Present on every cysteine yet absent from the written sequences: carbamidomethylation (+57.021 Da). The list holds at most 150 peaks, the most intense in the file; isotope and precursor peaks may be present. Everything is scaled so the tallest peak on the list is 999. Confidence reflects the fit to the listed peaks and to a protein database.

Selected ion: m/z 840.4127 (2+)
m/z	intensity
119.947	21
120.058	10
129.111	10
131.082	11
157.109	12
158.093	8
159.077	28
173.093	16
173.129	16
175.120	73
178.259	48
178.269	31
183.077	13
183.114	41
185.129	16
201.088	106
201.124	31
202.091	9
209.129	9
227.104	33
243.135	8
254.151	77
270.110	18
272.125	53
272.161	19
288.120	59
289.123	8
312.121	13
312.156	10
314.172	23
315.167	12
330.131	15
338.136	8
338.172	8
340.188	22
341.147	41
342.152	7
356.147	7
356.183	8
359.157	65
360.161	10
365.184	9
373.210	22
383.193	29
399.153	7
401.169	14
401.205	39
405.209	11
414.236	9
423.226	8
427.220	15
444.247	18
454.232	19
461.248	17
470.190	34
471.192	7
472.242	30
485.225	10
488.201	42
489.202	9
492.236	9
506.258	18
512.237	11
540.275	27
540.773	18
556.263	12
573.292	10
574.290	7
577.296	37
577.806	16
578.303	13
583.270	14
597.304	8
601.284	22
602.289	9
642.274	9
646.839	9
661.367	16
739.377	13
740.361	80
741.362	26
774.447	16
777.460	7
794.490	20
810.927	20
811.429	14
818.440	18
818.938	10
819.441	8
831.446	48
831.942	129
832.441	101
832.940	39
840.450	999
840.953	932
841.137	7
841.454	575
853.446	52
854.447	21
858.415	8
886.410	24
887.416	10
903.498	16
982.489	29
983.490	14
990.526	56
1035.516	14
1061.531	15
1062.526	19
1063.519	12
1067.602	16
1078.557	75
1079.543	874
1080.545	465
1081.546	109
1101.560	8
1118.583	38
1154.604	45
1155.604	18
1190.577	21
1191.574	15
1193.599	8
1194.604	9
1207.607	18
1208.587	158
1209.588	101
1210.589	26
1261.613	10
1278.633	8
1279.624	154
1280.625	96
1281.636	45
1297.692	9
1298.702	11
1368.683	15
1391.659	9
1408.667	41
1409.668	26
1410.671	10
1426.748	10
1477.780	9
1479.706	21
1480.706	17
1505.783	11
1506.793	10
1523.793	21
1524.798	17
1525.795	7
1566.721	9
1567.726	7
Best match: LSAEAEPEIYATTQ(+0.98)R (confidence 0.98)
Mods: deamidation on Q14
Chemical formula: C72H114N18O28
Share of listed intensity explained: 47%
Cleavages seen: 12 of 14
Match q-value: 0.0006
Species: Rhizobium etli
Neutral mass: 1678.811 Da
Order taken from the database: L1-S2, T13-Q14
What each peak is: [(175.120, "y1"), (405.209, "y3"), (506.258, "y4"), (577.296, "y5"), (740.361, "y6"), (853.446, "y7"), (982.489, "y8"), (1079.543, "y9"), (540.275, "y9++"), (1208.587, "y10"), (1279.624, "y11"), (1408.667, "y12"), (1479.706, "y13"), (201.124, "b2"), (272.161, "b3"), (401.205, "b4"), (472.242, "b5"), (601.284, "b6"), (157.109, "y1-H2O"), (158.093, "y1-NH3"), (1061.531, "y9-H2O"), (1190.577, "y10-H2O"), (1261.613, "y11-H2O"), (183.114, "b2-H2O"), (254.151, "b3-H2O"), (383.193, "b4-H2O"), (454.232, "b5-H2O"), (583.270, "b6-H2O"), (173.129, "a2"), (373.210, "a4"), (444.247, "a5"), (573.292, "a6"), (131.082, "int SA-CO"), (159.077, "int SA"), (173.093, "int AT"), (183.077, "int AE-H2O"), (201.088, "int AE"), (227.104, "int EP"), (243.135, "int EI"), (270.110, "int SAE-H2O"), (272.125, "int AEA"), (288.120, "int SAE"), (312.121, "int EAE-H2O"), (330.131, "int EAE"), (338.136, "int EPE-H2O"), (340.188, "int PEI"), (356.147, "int EPE"), (359.157, "int SAEA"), (401.169, "int AEAE"), (574.290, "int PEIYA"), (202.091, "int AE 13C"), (289.123, "int SAE 13C"), (360.161, "int SAEA 13C"), (540.773, "y9++ 13C"), (578.303, "y5 13C"), (602.289, "b6 13C"), (741.362, "y6 13C"), (854.447, "y7 13C"), (983.490, "y8 13C"), (1062.526, "y9-H2O 13C"), (1080.545, "y9 13C"), (1081.546, "y9 13C2"), (1191.574, "y10-H2O 13C"), (1209.588, "y10 13C"), (1210.589, "y10 13C2"), (1280.625, "y11 13C"), (1281.636, "y11 13C2"), (1409.668, "y12 13C"), (1410.671, "y12 13C2"), (1480.706, "y13 13C")]

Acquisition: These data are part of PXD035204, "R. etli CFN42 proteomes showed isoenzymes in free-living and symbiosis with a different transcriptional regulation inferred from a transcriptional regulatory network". The sample originates from Rhizobium etli CFN 42. Recorded for this sample: strain: CFN42; material: bacteroids from root nodules; setting: symbiosis with Phaseolus vulgaris; time: 18 days post-inoculation. The peptides come from proteins digested with trypsin. MS/MS on LTQ, fragmentation by HCD.